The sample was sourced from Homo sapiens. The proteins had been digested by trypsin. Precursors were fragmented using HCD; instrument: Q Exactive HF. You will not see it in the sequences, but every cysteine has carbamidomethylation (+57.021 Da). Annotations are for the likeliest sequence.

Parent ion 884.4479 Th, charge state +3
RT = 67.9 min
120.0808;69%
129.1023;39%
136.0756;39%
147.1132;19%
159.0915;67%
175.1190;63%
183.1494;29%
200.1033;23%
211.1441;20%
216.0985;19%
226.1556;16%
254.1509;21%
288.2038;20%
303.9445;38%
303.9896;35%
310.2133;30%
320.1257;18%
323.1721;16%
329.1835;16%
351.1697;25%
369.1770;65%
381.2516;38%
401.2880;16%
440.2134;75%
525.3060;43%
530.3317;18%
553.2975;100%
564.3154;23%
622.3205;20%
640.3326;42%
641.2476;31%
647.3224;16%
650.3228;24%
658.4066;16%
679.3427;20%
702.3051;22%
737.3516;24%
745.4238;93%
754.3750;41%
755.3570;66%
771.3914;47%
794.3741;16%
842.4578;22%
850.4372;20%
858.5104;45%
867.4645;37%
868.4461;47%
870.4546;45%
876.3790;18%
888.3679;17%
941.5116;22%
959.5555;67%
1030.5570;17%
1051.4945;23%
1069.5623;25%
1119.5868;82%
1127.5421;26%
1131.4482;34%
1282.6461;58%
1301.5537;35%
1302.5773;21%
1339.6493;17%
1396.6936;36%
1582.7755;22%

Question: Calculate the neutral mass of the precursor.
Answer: 2650.322 Da, from (m/z − 1.00728) × 3.

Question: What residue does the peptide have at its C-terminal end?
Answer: It is arginine (R).

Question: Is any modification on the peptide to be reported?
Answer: No, nothing to report.

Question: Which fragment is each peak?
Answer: 175.1190 -> y1, 288.2038 -> y2, 401.2880 -> y3, 530.3317 -> y4, 745.4238 -> y6, 858.5104 -> y7, 959.5555 -> y8, 1119.5868 -> y9, 1282.6461 -> y10, 1396.6936 -> y11, 1582.7755 -> y12, 771.3914 -> b7, 870.4546 -> b8, 1069.5623 -> b10, 440.2134 -> b4-H2O, 329.1835 -> internal LSQ, 136.0756 -> imm(Y), 159.0915 -> imm(W)

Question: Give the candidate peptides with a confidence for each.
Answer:
1. VDKDAELVAQWNYCTLSQEILR, 0.99

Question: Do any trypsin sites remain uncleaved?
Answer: No cut occurred after K3, so the count is 1.

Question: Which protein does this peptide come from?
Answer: Replication termination factor 2 (RTF2, Q9BY42), residues 24 to 45.

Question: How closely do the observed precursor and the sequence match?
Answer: From the calculated m/z, 884.4426, an error of +5.9 ppm follows.

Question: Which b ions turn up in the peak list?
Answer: b7, b8 and b10.